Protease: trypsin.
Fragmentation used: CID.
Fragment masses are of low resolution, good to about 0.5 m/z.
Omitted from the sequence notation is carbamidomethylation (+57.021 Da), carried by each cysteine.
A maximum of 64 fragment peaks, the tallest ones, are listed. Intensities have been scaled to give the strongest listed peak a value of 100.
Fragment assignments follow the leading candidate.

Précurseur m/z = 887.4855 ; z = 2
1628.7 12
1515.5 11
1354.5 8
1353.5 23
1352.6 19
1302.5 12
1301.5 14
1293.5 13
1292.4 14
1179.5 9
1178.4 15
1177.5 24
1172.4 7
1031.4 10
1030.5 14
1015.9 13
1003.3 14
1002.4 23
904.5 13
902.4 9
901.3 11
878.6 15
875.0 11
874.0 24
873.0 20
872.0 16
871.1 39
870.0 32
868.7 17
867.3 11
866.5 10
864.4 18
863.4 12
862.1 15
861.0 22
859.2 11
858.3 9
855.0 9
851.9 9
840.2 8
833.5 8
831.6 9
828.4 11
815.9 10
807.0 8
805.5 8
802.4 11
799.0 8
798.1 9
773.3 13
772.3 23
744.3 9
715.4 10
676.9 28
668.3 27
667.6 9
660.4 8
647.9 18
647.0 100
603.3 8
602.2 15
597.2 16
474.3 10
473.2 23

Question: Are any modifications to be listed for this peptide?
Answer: No, there is none to report.

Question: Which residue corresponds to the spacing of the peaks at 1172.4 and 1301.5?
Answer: The separation is 129.1, consistent with glutamate (E) at residue mass 129.0.

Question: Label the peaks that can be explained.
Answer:
473.2: y4
602.2: y5
715.4: y6
772.3: y7
901.3: y8
1030.5: y9
1177.5: y10
851.9: y15 2+
597.2: b6
744.3: b7
1002.4: b9
1172.4: b11
1301.5: b12
878.6: precursor-H2O 2+
474.3: y4 isotope
603.3: y5 isotope
773.3: y7 isotope
1003.3: b9 isotope
1031.4: y9 isotope
1178.4: y10 isotope
1302.5: b12 isotope

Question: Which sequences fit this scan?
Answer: AALDLIFEEGLENVIK - firm, 99%

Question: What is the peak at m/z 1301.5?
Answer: For m/z 1301.5, the assignment is b12: the first 12 residues (AALDLIFEEGLE), charge 1+.

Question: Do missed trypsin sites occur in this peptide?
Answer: Zero missed sites.

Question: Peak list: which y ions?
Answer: y4, y5, y6, y7, y8, y9, y10 and y15.

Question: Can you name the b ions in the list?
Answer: b6, b7, b9, b11 and b12.